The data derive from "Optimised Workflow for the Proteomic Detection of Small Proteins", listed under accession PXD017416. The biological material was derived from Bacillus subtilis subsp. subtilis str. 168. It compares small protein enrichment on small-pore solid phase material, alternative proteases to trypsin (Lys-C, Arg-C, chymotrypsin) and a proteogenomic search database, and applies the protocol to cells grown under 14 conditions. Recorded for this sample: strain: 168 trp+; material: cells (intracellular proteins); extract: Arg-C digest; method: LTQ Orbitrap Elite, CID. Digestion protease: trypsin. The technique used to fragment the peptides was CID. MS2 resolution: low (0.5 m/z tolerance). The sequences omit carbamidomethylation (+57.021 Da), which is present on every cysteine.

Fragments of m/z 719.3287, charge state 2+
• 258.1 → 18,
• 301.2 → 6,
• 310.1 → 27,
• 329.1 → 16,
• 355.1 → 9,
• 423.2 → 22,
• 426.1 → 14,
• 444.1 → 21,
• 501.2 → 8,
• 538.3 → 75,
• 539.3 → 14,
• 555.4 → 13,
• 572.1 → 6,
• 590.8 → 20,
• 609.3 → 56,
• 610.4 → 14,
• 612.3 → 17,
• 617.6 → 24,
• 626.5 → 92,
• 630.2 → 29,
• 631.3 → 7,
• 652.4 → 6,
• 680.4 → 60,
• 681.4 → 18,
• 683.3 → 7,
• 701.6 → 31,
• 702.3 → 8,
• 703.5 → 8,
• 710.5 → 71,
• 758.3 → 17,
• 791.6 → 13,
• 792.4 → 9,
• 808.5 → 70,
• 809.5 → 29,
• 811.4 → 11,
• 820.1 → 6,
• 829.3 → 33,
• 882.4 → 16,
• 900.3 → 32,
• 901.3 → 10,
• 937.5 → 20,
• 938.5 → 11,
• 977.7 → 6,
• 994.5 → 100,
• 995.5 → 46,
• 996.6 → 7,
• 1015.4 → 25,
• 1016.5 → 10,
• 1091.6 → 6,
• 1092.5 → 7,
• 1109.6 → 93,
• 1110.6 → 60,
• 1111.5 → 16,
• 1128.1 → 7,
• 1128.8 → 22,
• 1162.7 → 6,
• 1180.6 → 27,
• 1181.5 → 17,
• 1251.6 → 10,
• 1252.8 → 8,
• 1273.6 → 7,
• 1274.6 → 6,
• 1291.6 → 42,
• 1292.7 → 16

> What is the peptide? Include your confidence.
#1 GEAADGEQAADLYK (99%)

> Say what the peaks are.
b3+ = 258.1, a4+ = 301.2, y2+ = 310.1, b4+ = 329.1, y3+ = 423.2, b5-H2O+ = 426.1, b5+ = 444.1, b6+ = 501.2, y4+ = 538.3, y4+ iso1 = 539.3, y10++ = 555.4, y11++ = 590.8, y5+ = 609.3, y5+ iso1 = 610.4, b7-H2O+ = 612.3, y12++ = 626.5, b7+ = 630.2, b7+ iso1 = 631.3, y6+ = 680.4, y6+ iso1 = 681.4, prec-H2O++ = 710.5, b8+ = 758.3, y7+ = 808.5, y7+ iso1 = 809.5, b9-H2O+ = 811.4, b9+ = 829.3, b10-H2O+ = 882.4, b10+ = 900.3, b10+ iso1 = 901.3, y8+ = 937.5, y8+ iso1 = 938.5, y9+ = 994.5, y9+ iso1 = 995.5, b11+ = 1015.4, b11+ iso1 = 1016.5, y10-H2O+ = 1091.6, y10-NH3+ = 1092.5, y10+ = 1109.6, y10+ iso1 = 1110.6, y11+ = 1180.6, y11+ iso1 = 1181.5, y12+ = 1251.6, y12+ iso1 = 1252.8, b13-H2O+ = 1273.6, b13+ = 1291.6, b13+ iso1 = 1292.7

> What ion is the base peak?
m/z 994.5 is y9+: the last 9 residues (GEQAADLYK), charge 1+.